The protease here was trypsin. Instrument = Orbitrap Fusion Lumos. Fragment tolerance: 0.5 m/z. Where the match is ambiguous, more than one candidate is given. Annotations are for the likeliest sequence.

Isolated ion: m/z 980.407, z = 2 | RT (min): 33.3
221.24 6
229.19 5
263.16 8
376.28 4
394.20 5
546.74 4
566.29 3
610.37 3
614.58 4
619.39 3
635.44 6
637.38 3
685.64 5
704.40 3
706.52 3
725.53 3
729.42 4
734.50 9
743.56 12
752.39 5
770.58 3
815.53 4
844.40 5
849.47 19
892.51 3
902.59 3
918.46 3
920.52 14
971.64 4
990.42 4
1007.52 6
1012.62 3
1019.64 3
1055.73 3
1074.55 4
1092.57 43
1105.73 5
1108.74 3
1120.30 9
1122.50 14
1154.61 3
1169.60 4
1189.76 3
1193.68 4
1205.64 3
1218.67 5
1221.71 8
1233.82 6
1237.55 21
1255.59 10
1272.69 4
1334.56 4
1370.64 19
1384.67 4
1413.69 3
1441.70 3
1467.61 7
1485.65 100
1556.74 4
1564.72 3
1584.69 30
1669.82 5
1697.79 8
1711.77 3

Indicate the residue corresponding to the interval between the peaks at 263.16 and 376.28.
The spacing comes out at 113.12. That corresponds to leucine or isoleucine (L/I), residue mass 113.08.

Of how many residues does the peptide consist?
Its length is 17 residues.

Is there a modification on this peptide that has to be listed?
The answer is no.

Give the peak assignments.
a(2) at 221.24; y(2) at 263.16; y(3) at 376.28; b(5) at 635.44; a(6) at 706.52; b(6) at 734.50; b(13)^2+ at 743.56; b(7) at 849.47; a(8) at 892.51; b(8)-18 at 902.59; b(8) at 920.52; precursor-18^2+ at 971.64; b(10)-18 at 1074.55; b(10) at 1092.57; b(11)-18 at 1237.55; b(11) at 1255.59; b(12) at 1370.64; b(13)-18 at 1467.61; b(13) at 1485.65; a(14) at 1556.74; b(14) at 1584.69; a(15) at 1669.82; b(15) at 1697.79; y(15) at 1711.77

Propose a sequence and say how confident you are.
TFDDRVDAGDYDDVLDE (high)